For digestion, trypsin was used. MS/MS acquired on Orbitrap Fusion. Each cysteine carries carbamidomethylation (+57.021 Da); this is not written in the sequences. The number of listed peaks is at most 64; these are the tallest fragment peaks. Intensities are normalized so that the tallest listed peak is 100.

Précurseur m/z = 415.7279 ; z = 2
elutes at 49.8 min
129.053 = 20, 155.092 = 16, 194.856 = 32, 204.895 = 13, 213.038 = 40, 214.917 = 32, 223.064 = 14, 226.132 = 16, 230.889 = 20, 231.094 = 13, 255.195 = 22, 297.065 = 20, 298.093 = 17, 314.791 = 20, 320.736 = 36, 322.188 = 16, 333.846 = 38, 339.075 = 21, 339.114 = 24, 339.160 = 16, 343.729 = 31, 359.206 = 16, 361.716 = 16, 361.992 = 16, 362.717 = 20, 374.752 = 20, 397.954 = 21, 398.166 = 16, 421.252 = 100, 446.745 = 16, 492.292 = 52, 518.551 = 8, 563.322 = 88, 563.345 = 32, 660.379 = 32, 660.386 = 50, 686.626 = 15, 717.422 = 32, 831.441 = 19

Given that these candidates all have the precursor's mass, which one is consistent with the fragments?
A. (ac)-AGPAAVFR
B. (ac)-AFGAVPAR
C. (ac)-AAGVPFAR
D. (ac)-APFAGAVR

Result: A, (ac)-AGPAAVFR.

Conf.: near certain
Peak labels: y3 = 421.252 | y5 = 563.322 | y4 = 492.292 | y6 = 660.386 | y7++ = 359.206 | b4 = 339.160 | y2 = 322.188